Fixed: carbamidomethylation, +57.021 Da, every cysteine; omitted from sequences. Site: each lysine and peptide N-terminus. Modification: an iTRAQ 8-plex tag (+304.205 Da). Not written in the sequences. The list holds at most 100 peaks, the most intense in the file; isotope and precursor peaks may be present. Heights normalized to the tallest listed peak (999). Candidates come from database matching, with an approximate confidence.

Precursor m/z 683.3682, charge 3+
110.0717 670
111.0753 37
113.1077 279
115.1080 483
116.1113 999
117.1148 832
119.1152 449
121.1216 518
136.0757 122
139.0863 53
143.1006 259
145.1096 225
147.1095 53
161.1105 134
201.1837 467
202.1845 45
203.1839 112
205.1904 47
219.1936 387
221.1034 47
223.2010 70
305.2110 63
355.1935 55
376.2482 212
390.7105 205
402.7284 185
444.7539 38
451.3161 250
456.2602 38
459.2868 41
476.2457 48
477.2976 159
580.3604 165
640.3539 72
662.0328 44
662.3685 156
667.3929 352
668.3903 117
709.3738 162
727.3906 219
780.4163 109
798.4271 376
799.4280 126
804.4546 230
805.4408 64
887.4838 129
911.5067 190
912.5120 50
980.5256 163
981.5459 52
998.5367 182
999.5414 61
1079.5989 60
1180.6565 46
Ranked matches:
- ATYSALSVM(+15.99)HSEK (99%)
Modifications: oxidation on M9
Formula: C75[13C]14H146N22[15N]2O28S
Theoretical neutral mass: 2047.0870 Da
Bond coverage: 12 of 12
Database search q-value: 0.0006
Source protein: Beta globin (Q8JH87)
Taxon: Ctenopharyngodon idella
Precursor neutral mass: 2047.083 Da
Order not fixed by the main ion series: none
Ion assignments: 110.0717 -> immonium H, 111.0753 -> immonium H isotope, 113.1077 -> reporter, 115.1080 -> reporter, 116.1113 -> reporter, 117.1148 -> reporter, 119.1152 -> reporter, 121.1216 -> reporter, 136.0757 -> immonium Y, 305.2110 -> tag ion, 376.2482 -> b1, 402.7284 -> y4²⁺, 451.3161 -> y1, 459.2868 -> b2-H2O, 476.2457 -> y5²⁺, 477.2976 -> b2, 580.3604 -> y2, 640.3539 -> b3, 662.0328 -> precursor-CH4SO³⁺, 667.3929 -> y3, 668.3903 -> y3 isotope, 709.3738 -> b4-H2O, 727.3906 -> b4, 780.4163 -> b5-H2O, 798.4271 -> b5, 799.4280 -> b5 isotope, 804.4546 -> y4, 887.4838 -> y5-CH4SO, 911.5067 -> b6, 912.5120 -> b6 isotope, 980.5256 -> b7-H2O, 998.5367 -> b7, 999.5414 -> b7 isotope, 1079.5989 -> b8-H2O

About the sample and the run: Proteins were cut into peptides with trypsin. Instrument used: Q Exactive.